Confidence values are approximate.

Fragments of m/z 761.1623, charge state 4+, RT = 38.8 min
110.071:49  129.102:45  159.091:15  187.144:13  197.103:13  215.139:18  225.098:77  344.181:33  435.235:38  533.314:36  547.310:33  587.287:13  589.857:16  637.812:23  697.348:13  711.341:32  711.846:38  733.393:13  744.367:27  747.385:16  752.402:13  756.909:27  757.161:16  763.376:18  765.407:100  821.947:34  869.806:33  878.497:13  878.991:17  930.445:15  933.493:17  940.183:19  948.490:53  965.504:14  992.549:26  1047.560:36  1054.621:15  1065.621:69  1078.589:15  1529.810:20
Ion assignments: H immonium 110.07 | W immonium 159.09 | a2 197.10 | b2 225.10 | b4 435.24 | b10^2 587.29 | b7 744.37 | b13^2 756.91 | y6 763.38 | y14^2 765.41 | y15^2 821.95 | y23^3 869.81 | y16^2 878.50 | y16^2 iso1 878.99 | b8 930.45 | y8 948.49 | y18^2 992.55 | y9 1047.56 | y14 1529.81
Possible identities:
- HSPLPPDWKDLIIPASNIVGKTDQFPR - 0.90
Modified residues: none | Precursor mass error: +2.2 ppm | Matched intensity: 55% | Bonds covered: 12 of 26 | From protein: CHASE2 domain-containing protein (Amuc_1698, B2UM72) | Taxon: Akkermansia muciniphila | Residues whose order the peaks leave open: H1-S2, P3-L4, P5-D7, P14-I18, G20-K21, T22-R27

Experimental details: The biological source of the sample is Akkermansia muciniphila ATCC BAA-835. The sample: strain: MucT (ATCC BAA-835); material: cells; medium: basal medium; treatment: vehicle control; time: 21 h. The peptides result from digestion with trypsin. Instrument: Orbitrap Exploris 480, HCD.